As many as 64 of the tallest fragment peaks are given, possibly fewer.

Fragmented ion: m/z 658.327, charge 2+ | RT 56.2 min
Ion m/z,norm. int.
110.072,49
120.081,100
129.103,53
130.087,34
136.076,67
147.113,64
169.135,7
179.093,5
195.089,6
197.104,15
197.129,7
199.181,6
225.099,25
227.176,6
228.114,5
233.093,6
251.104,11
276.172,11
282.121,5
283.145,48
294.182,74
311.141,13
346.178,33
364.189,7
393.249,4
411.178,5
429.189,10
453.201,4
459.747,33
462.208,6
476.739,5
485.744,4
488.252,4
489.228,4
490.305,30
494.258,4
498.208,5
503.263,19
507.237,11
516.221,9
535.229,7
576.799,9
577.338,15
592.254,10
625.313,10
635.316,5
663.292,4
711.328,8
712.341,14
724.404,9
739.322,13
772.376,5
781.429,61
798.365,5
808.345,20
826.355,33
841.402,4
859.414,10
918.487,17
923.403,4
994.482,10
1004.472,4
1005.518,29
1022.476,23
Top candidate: YFSHGFSPVFK (99%)
PTMs: none | Molecular formula: C66H86N14O15 | Monoisotopic mass: 1314.6397 Da | Intensity explained: 86% | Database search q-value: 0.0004 | Termini: one end was not made by the enzyme
Peak identities:
- Imm-H, 110.072
- Imm-F, 120.081
- y1-H2O, 129.103
- y1-NH3, 130.087
- Imm-Y, 136.076
- y1, 147.113
- int PV-CO, 169.135
- int HG, 195.089
- int SH-CO, 197.104
- int PV, 197.129
- int SH, 225.099
- y2-H2O, 276.172
- int SHG, 282.121
- a2, 283.145
- y2, 294.182
- b2, 311.141
- y3, 393.249
- int FSHG, 429.189
- b8-H2O++, 453.201
- y8++, 459.747
- b8++, 462.208
- y4, 490.305
- y9-H2O++, 494.258
- y9++, 503.263
- a4, 507.237
- b4, 535.229
- y10++, 576.799
- y5, 577.338
- b5, 592.254
- a6, 711.328
- y6, 724.404
- b6, 739.322
- y7, 781.429
- a7, 798.365
- b7-H2O, 808.345
- b7, 826.355
- y8, 918.487
- b8, 923.403
- a9, 994.482
- b9-H2O, 1004.472
- y9, 1005.518
- b9, 1022.476

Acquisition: Taxon: Saccharomyces cerevisiae. Sample details: material: mitochondria; genotype: wild type; method: Orbitrap Exploris 480, DDA positive mode. Proteins were subjected to digestion with trypsin. Note that fragmentation was by HCD.